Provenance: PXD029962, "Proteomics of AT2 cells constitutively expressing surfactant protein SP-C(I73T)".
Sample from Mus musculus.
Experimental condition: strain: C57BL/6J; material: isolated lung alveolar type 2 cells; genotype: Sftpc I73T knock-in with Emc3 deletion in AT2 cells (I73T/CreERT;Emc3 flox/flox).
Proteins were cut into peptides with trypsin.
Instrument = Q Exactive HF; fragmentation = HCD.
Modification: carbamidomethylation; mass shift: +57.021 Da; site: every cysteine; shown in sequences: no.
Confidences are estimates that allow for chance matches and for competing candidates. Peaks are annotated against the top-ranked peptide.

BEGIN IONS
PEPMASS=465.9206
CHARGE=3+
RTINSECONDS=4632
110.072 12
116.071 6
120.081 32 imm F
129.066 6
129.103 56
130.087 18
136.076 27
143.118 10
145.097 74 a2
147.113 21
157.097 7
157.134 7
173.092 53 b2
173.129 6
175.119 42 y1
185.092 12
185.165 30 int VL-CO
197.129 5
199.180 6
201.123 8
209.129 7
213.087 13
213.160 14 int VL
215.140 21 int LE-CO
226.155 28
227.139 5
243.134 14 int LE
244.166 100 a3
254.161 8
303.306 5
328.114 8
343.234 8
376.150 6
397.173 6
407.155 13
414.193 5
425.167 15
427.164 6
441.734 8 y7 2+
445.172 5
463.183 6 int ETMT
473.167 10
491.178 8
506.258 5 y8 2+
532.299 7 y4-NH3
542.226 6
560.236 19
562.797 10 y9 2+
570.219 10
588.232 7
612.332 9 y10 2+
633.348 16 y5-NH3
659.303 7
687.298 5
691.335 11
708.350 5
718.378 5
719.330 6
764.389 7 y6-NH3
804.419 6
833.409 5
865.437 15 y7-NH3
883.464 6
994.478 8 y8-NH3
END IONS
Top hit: TAVLETMTAFRR (90%)
Mods: none; Theoretical neutral mass: 1394.7340 Da; Intensity explained: 51%; Cleavages seen: 5 of 11; Species: Mus musculus; Neutral mass: 1394.740 Da; Order not fixed by the main ion series: T1-A2, T6-R11